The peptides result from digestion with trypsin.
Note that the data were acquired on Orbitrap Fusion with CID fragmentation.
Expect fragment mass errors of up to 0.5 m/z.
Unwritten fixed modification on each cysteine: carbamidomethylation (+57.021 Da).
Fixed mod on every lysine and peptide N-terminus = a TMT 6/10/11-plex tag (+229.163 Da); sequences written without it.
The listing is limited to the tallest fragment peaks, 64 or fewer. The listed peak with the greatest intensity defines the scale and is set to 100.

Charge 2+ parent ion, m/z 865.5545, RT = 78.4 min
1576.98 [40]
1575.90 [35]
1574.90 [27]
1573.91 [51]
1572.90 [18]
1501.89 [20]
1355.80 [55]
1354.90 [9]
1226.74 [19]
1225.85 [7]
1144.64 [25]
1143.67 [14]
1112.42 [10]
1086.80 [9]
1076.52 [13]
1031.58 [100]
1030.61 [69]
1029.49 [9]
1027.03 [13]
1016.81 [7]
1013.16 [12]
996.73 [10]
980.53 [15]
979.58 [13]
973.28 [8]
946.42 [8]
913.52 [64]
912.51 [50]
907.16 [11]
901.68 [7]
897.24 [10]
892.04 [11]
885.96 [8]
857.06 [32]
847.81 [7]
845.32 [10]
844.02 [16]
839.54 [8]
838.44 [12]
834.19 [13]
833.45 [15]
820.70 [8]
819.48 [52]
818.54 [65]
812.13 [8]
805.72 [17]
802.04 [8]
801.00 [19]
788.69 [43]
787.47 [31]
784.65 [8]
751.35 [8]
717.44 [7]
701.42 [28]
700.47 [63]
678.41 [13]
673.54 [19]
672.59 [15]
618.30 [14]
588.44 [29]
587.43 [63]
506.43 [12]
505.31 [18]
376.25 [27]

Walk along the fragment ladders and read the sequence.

Since the precursor at m/z 865.5545 has charge 2+, its neutral mass is 1729.094 Da.

y-ion series, C-terminus onward, starting at 19.018 (water plus a proton):
y1 376.25: +357.23 = K(+229.16)
y2 505.31: +129.06 = E
y3 618.30: +112.99 = L/I
y4 717.44: +99.14 = V
y5 818.54: +101.10 = T
y7 1030.61: +212.07 = a gap that fits D + P, or L/I + V (order open)
y8 1143.67: +113.06 = L/I
Intact peptide (MH+) less the final y ion: 586.43 = K(+229.16) with the terminal +229.16

b ions, from the N-terminus, starting at a proton (1.007):
b1 587.43: +586.42 = K(+229.16) with the terminal +229.16
b2 700.47: +113.04 = L/I
b4 912.51: +212.04 = a gap that fits D + P, or L/I + V (order open)
b 1225.85: +313.34 = an unread stretch
b 1354.90: +129.05 = E
MH+ minus water minus the last b ion: 357.19 = K(+229.16)

Reading, N- to C-terminus: KL<212.04>TVLEK (unresolved stretches are given as masses). L stands for leucine or isoleucine, which have the same mass.

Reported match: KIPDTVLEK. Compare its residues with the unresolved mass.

PD weighs 212.080, for the gap of 212.04.
Total: 1729.096 Da calculated, 1729.094 Da from the precursor.

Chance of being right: 0.99
What each peak is: 376.25 y1 | 505.31 y2 | 587.43 b1 | 588.44 b1 iso1 | 618.30 y3 | 672.59 a2 | 700.47 b2 | 701.42 b2 iso1 | 717.44 y4 | 818.54 y5 | 912.51 b4 | 1030.61 y7 | 1143.67 y8 | 1225.85 b7 | 1354.90 b8